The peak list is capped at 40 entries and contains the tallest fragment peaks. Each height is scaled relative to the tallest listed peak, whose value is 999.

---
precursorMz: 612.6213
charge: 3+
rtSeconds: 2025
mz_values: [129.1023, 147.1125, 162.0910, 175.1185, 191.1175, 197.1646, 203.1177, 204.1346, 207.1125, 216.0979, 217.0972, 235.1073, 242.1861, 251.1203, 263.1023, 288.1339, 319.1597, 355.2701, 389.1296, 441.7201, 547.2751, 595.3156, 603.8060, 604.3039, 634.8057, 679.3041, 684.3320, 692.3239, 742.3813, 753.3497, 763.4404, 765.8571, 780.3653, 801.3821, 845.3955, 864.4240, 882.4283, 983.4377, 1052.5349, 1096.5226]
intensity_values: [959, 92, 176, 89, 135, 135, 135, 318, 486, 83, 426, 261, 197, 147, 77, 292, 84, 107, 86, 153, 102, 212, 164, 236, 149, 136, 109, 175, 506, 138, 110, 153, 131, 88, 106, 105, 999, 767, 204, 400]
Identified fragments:
- y1-18, 129.1023
- y1, 147.1125
- y2, 204.1346
- a2, 207.1125
- b2-18, 217.0972
- b2, 235.1073
- internal FD, 263.1023
- b3-18, 288.1339
- y3, 319.1597
- internal DSEG, 389.1296
- y8^2, 441.7201
- y5, 547.2751
- y12^2, 634.8057
- internal PTHDID, 679.3041
- y6, 684.3320
- y13^2, 692.3239
- y14^2, 765.8571
- y15^2, 801.3821
- y8-18, 864.4240
- y8, 882.4283
- y10, 1052.5349
Best match: FSAFDSEGLPTHDIDGK
Confidence: 0.99
Close rivals: none
PTMs: none; Backbone bonds with an ion: 11 of 16; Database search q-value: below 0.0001; Source protein: Cysteine--tRNA ligase, cytoplasmic (NEZAVI_LOCUS5344, A0A9P0EEG4); Neutral mass: 1834.842 Da; Residues whose order the peaks leave open: F1-S2, S6-E7, G8-L9, P10-T11, D13-I14

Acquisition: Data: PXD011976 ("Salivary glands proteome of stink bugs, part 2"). The sample was taken from Nezara viridula. Conditions of this sample: material: salivary glands; sex and stage: mature female; extract: soluble protein extract, trypsin digest. Enzyme used for proteolysis: trypsin. The peptides were measured on Q Exactive Plus.